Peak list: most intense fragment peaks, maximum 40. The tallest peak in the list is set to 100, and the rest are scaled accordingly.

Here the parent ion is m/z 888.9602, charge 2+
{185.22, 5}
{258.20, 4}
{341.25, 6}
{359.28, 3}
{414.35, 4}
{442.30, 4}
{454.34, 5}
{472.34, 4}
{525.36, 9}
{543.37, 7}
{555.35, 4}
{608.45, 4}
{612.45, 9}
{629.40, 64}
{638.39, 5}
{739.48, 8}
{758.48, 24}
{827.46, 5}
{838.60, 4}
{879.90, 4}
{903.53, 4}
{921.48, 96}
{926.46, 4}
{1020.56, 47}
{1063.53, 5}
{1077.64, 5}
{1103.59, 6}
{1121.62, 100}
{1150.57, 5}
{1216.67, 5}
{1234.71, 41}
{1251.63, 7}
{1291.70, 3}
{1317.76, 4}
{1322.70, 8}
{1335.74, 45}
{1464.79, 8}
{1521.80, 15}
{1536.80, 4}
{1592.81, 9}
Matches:
* ALAGETLTVYEPGTQAR (0.99)
Elemental formula: C77H125N21O27; Monoisotopic mass: 1775.9054 Da; Share of listed intensity explained: 87%; Backbone bonds with an ion: 10 of 16; Stretches of unproven order: A1-L2, P12-R17
Fragment annotation:
185.22: b2
414.35: a5
442.30: b5
525.36: b6-H2O
543.37: b6
612.45: y6-NH3
629.40: y6
638.39: b7-H2O
739.48: b8-H2O
758.48: y7
838.60: b9-H2O
903.53: y8-H2O
921.48: y8
1020.56: y9
1103.59: y10-H2O
1121.62: y10
1216.67: y11-H2O
1234.71: y11
1317.76: y12-H2O
1335.74: y12
1464.79: y13
1521.80: y14
1592.81: y15

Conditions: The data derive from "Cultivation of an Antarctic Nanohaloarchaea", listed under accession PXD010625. Recorded for this sample: run type: fraction series; organism: Candidatus Nanohaloarchaeum antarcticus with Halorubrum lacusprofundi (enrichment co-culture); material: cells (whole cell protein extract); extract: SDS-PAGE gel slice, in-gel trypsin digest; fraction: gel slice below 52 kDa. Cleavage enzyme: trypsin. What were the spectra measured on? Orbitrap Fusion Lumos. Expect fragment mass errors of up to 0.5 m/z.